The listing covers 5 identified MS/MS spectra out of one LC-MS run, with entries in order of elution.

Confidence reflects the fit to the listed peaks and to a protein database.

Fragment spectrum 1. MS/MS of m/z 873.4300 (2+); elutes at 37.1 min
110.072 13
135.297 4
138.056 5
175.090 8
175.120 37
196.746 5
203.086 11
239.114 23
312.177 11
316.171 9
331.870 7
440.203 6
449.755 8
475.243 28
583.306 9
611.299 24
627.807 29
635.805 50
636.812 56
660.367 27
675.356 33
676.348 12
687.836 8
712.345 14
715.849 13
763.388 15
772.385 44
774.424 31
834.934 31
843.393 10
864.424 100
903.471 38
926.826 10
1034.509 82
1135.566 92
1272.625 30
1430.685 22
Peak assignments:
y1 +R	175.120
y2 +H	312.177
y3 +Y	475.243
y5 +TV	675.356
y6 +V	774.424
y7 +E	903.471
y8 +M	1034.509
y9 +T	1135.566
y10 +H	1272.625
y10(2+)	636.812
y12 +GT	1430.685
y12(2+)	715.849
y13(2+) +L	772.385
b2 +AM	203.086
b3 +L	316.171
b6 +GTH	611.299
b7 +T	712.345
b8 +M	843.393
y10-H2O(2+)	627.807
y13-H2O(2+)	763.388
a2	175.090
a6	583.306
precursor-H2O(2+)	864.424
int. TH	239.114
H immonium	110.072
Top candidate: AMLGTHTMEVTVYHR
Confidence: 0.99
Next best: nothing close
Calculated monoisotopic mass: 1744.8389 Da
Bonds covered: 11 of 14
Source protein: Melanocyte protein PMEL (PMEL, P40967)
Measured neutral mass: 1744.845 Da

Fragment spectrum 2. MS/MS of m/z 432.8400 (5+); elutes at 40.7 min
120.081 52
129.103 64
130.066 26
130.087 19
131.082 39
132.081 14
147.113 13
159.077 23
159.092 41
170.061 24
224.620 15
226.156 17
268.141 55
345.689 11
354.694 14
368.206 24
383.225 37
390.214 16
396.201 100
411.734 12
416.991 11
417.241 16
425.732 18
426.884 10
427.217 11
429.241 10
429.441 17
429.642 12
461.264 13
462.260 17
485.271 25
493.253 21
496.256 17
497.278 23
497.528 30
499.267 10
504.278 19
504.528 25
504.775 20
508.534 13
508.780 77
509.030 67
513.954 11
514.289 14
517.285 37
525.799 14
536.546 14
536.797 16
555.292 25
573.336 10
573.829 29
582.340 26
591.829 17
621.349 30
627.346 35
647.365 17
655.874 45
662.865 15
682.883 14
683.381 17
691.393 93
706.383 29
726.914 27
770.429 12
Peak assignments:
y1 +K	147.113
y3 +YW	496.256
y7(2+)	525.799
y8(2+) +L	582.340
y9(2+) +F	655.874
y10(2+) +A	691.393
y10(3+)	461.264
y11(2+) +A	726.914
y12(2+) +S	770.429
y12(3+)	513.954
b2 +[-17.0265]-QR	268.141
b3 +Q	396.201
b4 +P	493.253
b5 +K	621.349
b6(2+) +S	354.694
b7(2+) +A	390.214
b8(2+) +A	425.732
b9(2+) +F	499.267
y1-H2O	129.103
y1-NH3	130.087
y7-NH3(2+)	517.285
y8-H2O(2+)	573.336
y8-NH3(2+)	573.829
y9-NH3(2+)	647.365
y10-NH3(2+)	682.883
b6-H2O(2+)	345.689
a3	368.206
precursor-H2O(5+)	429.241
precursor-NH3(5+)	429.441
int. SA-CO	131.082
int. SA	159.077
int. PK	226.156
F immonium	120.081
W immonium	159.092
precursor-NH3(5+)+i	429.642
y12(3+)+i	514.289
y10-NH3(2+)+i	683.381
Top candidate: [-17.0265]-QRQPKSAAFLLRERYWK
Confidence: 0.90
Next best: nothing close
Calculated monoisotopic mass: 2159.1752 Da
Bonds covered: 11 of 16
Source protein: Beta-glucuronidase (GUSB, P08236)
Measured neutral mass: 2159.164 Da

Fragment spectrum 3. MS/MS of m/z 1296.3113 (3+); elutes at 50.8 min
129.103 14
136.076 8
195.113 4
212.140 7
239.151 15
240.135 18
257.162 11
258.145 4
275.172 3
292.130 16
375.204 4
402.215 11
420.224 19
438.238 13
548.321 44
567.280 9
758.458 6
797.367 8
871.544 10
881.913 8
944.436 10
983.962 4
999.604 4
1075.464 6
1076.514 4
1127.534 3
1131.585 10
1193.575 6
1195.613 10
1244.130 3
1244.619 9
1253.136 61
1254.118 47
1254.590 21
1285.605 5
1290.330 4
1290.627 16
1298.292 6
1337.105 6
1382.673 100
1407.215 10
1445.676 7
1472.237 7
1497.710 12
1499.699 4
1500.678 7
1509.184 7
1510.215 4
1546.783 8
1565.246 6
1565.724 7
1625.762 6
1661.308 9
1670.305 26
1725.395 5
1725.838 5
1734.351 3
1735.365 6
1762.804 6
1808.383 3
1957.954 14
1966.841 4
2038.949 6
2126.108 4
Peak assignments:
y2 +QK	275.172
y3 +Y	438.238
y4 +E	567.280
y6 +TE	797.367
y7 +F	944.436
y8 +M	1075.464
y10 +PL	1285.605
y11 +P	1382.673
y12 +D	1497.710
y13 +Q	1625.762
y14 +H	1762.804
y14(2+)	881.913
y16(2+) +GF	983.962
y27(2+)	1565.246
y29(2+) +PI	1670.305
y30(2+) +K	1734.351
b3 +KYQ	420.224
b4 +K	548.321
b6 +PI	758.458
b7 +I	871.544
b8 +Q	999.604
b20(2+)	1131.585
b21(2+) +Q	1195.613
b22(2+) +D	1253.136
b26(2+)	1472.237
y1-H2O	129.103
y2-H2O	257.162
y2-NH3	258.145
y26-H2O(2+)	1499.699
y29-H2O(2+)	1661.308
y30-NH3(2+)	1725.838
b3-H2O	402.215
b22-H2O(2+)	1244.130
b22-NH3(2+)	1244.619
precursor-NH3(3+)	1290.627
int. PP	195.113
int. YQ	292.130
Y immonium	136.076
Top candidate: KYQKPIIQSEYGAETIAGFHQDPPLMFTEEYQK
Confidence: 0.98
Next best: nothing close
Calculated monoisotopic mass: 3885.8924 Da
Bonds covered: 17 of 32
Source protein: Beta-glucuronidase (GUSB, P08236)
Measured neutral mass: 3885.912 Da

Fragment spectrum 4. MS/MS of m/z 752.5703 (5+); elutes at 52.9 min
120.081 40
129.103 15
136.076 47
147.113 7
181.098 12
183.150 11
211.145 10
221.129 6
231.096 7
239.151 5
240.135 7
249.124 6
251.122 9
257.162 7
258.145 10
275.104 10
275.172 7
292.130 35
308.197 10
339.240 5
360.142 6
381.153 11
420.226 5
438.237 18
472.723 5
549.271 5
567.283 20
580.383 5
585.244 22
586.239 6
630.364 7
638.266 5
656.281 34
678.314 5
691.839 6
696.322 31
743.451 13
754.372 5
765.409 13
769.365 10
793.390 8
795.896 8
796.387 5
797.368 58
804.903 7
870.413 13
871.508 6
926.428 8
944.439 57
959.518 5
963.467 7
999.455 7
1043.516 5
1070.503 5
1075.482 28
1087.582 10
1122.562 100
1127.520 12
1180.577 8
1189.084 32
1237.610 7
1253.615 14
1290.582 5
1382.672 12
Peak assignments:
y1 +K	147.113
y2 +Q	275.172
y3 +Y	438.237
y4 +E	567.283
y5 +E	696.322
y6 +T	797.368
y7 +F	944.439
y7(2+)	472.723
y8 +M	1075.482
y11 +PPL	1382.672
y11(2+)	691.839
b2 +YQ	292.130
b3 +K	420.226
b5 +PI	630.364
b6 +I	743.451
b7 +Q	871.508
b9 +SE	1087.582
b13(2+)	754.372
b14(2+) +T	804.903
b21(2+)	1189.084
b22(2+) +P	1237.610
y1-H2O	129.103
y2-H2O	257.162
y2-NH3	258.145
y4-H2O	549.271
y5-H2O	678.314
y7-H2O	926.428
b2-NH3	275.104
b14-H2O(2+)	795.896
b14-NH3(2+)	796.387
b20-H2O(2+)	1122.562
b21-NH3(2+)	1180.577
precursor(3+)	1253.615
int. PI-CO	183.150
int. PI	211.145
int. FT-CO	221.129
int. FT	249.124
int. PPL	308.197
int. KPI	339.240
int. TEE	360.142
int. HQD	381.153
F immonium	120.081
Y immonium	136.076
Top candidate: YQKPIIQSEYGAETIAGFHQDPPLMFTEEYQK
Confidence: 0.99
Next best: nothing close
Calculated monoisotopic mass: 3757.7974 Da
Bonds covered: 18 of 31
Source protein: Beta-glucuronidase (GUSB, P08236)
Measured neutral mass: 3757.815 Da

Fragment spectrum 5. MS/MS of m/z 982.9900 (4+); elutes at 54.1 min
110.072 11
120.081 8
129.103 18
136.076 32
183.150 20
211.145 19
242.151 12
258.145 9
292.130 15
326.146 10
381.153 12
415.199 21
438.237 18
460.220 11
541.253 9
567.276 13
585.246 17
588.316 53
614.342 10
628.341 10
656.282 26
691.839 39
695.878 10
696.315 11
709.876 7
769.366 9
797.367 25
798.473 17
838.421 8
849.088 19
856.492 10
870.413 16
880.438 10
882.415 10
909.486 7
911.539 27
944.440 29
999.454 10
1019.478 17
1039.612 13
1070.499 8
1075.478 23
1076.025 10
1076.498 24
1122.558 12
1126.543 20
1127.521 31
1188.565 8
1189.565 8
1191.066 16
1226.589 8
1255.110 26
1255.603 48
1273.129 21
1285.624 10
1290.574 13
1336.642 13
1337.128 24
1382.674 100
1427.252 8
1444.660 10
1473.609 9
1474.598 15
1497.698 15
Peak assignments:
y3 +YQK	438.237
y4 +E	567.276
y5 +E	696.315
y6 +T	797.367
y7 +F	944.440
y8 +M	1075.478
y9 +L	1188.565
y10 +P	1285.624
y11 +P	1382.674
y11(2+)	691.839
y12 +D	1497.698
y17(2+)	1019.478
y18(2+) +I	1076.025
y19(2+) +T	1126.543
y20(2+) +E	1191.066
y21(2+) +A	1226.589
y22(2+) +G	1255.110
y23(2+) +Y	1336.642
y25(2+) +SE	1444.660
y1-H2O	129.103
y2-NH3	258.145
int. PI-CO	183.150
int. PI	211.145
int. IQ	242.151
int. YQ	292.130
int. HQD	381.153
H immonium	110.072
F immonium	120.081
Y immonium	136.076
y9+i	1189.565
y22(2+)+i	1255.603
Top candidate: [+42.0106]-KYQKPIIQSEYGAETIAGFHQDPPLMFTEEYQK
Confidence: 0.95
Next best: nothing close
Calculated monoisotopic mass: 3927.9029 Da
Bonds covered: 18 of 32
Source protein: Beta-glucuronidase (GUSB, P08236)
Measured neutral mass: 3927.931 Da

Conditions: In terms of species, the sample is from Homo sapiens. The proteins underwent trypsin digestion. Fragmentation technique: HCD.